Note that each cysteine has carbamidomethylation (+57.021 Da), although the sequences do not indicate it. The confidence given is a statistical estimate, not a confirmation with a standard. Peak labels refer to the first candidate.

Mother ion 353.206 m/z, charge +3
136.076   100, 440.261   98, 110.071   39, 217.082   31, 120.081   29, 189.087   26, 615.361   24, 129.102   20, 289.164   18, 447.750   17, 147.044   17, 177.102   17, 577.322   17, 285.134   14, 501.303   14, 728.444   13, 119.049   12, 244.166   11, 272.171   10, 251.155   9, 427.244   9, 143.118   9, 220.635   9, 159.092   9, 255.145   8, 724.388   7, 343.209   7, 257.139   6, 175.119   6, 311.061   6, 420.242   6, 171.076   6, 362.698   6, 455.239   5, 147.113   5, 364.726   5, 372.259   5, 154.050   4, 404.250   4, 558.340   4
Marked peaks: 147.113 [y1 +K]; 244.166 [y2 +P]; 372.259 [y3 +K]; 558.340 [y4 +W]; 615.361 [y5 +G]; 728.444 [y6 +L]; 364.726 [y6 2+]; 129.102 [y1-H2O]; 420.242 [y7-H2O 2+]; 159.092 [imm(W)]
Peptide: ISELGWKPK, high, 90%
Mods: none | Chemical formula: C50H80N12O13 | Theoretical neutral mass: 1056.5968 Da | Intensity explained: 15% | Bonds covered: 6 of 8 | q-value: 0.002 | Source protein: GMP synthase [glutamine-hydrolyzing] (A0A0F7SW37) | Position in protein: 50-58 | Taxon: Phaffia rhodozyma | Precursor neutral mass: 1056.596 Da | Order taken from the database: I1-E3

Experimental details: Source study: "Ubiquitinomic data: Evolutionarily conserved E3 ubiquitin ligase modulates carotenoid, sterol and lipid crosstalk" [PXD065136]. The sample comes from Phaffia rhodozyma. Sample details: strain: CBS 6938; material: cells; time: 12 h culture; extract: K-ε-GG ubiquitin remnant peptide enrichment. Proteolysis: trypsin. These are HCD spectra acquired on Q Exactive HF-X.